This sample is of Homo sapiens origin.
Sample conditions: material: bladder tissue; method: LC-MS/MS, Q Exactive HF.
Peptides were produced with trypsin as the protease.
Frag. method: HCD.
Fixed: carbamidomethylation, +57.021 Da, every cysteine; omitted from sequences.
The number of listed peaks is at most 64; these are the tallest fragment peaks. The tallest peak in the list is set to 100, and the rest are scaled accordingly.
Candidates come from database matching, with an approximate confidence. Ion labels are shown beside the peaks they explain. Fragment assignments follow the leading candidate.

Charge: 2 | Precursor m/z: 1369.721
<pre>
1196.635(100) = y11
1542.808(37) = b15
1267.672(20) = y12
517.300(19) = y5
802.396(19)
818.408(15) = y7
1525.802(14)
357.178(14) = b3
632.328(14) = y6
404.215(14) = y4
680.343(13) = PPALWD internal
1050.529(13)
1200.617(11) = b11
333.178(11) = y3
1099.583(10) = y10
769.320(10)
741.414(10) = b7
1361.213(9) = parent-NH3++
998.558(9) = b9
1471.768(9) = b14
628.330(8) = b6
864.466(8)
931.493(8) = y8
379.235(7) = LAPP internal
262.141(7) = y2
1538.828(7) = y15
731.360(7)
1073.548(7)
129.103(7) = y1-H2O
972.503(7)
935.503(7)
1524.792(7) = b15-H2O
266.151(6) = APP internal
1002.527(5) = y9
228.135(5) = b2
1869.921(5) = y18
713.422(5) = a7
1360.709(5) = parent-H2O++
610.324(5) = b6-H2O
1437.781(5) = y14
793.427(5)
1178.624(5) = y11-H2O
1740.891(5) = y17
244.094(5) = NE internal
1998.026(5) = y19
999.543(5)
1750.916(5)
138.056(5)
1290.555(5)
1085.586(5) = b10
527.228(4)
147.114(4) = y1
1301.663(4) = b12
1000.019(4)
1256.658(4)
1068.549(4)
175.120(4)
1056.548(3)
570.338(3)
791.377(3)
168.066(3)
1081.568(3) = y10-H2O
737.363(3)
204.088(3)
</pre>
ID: INELTGIKESDTGLAPPALWDLAADK, probability 99%
Monoisotopic mass: 2737.4174 Da | Matched intensity: 74% | Organism: Homo sapiens | Observed mass: 2737.427 Da | Residues the ladder does not order: I1-N2, L4-G6, G13-L14